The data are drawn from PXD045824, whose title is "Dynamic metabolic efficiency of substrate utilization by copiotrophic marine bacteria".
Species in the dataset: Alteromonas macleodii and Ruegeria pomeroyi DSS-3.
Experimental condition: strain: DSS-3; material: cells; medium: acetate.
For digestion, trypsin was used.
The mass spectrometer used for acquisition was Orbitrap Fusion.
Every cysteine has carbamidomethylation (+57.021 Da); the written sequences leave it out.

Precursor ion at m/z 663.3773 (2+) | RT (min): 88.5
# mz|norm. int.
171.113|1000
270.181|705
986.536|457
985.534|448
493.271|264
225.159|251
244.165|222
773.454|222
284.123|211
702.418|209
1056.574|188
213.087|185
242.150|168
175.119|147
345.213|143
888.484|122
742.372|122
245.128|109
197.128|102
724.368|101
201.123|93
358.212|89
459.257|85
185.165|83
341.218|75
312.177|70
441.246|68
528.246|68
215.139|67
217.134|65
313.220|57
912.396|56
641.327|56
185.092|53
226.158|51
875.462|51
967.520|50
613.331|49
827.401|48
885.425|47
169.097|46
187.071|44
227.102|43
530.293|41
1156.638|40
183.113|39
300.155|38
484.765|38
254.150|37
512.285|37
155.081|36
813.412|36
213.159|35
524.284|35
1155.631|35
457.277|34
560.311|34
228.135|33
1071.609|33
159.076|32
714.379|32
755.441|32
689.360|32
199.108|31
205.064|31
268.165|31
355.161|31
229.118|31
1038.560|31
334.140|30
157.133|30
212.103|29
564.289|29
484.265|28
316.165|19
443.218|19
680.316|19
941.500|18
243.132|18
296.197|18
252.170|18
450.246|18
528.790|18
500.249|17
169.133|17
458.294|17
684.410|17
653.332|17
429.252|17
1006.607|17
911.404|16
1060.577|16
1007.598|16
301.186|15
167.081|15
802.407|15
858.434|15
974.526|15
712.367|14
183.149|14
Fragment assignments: 244.165 [y2 +PK], 345.213 [y3 +T], 458.294 [y4 +L], 702.418 [y6 +PF], 773.454 [y7 +A], 888.484 [y8 +D], 985.534 [y9 +P], 493.271 [y9^2], 1056.574 [y10 +A], 528.790 [y10^2], 1155.631 [y11 +V], 171.113 [b2 +VA], 270.181 [b3 +V], 341.218 [b4 +A], 684.410 [y6-H2O], 755.441 [y7-H2O], 967.520 [y9-H2O], 484.265 [y9-H2O^2], 1038.560 [y10-H2O], 252.170 [b3-H2O], 159.076 [internal DA-CO], 169.097 [internal AP], 185.092 [internal PD-CO], 187.071 [internal DA], 197.128 [internal LT-H2O], 199.108 [internal TP], 213.087 [internal PD], 215.139 [internal LT], 217.134 [internal PF-CO], 242.150 [internal AVA], 245.128 [internal PF], 268.165 [internal VAP], 284.123 [internal APD], 316.165 [internal APF], 355.161 [internal APDA], 358.212 [internal PFL], 429.252 [internal APFL], 459.257 [internal PFLT], 528.246 [internal PDAPF], 641.327 [internal PDAPFL], 986.536 [y9+i], 1156.638 [y11+i]
Best candidate: VAVAPDAPFLTPK
Assignment confidence: almost certain
Mods: none | Chemical formula: C63H100N14O17 | Monoisotopic mass: 1324.7391 Da | Precursor mass error: +0.7 ppm | Explained intensity: 71% | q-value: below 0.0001 | Protein: Transcriptional regulator, GntR family (gntR, Q5LUA6) | Taxon: Ruegeria pomeroyi | Measured neutral mass: 1324.740 Da | Order not fixed by the main ion series: V1-A2, P8-F9, P12-K13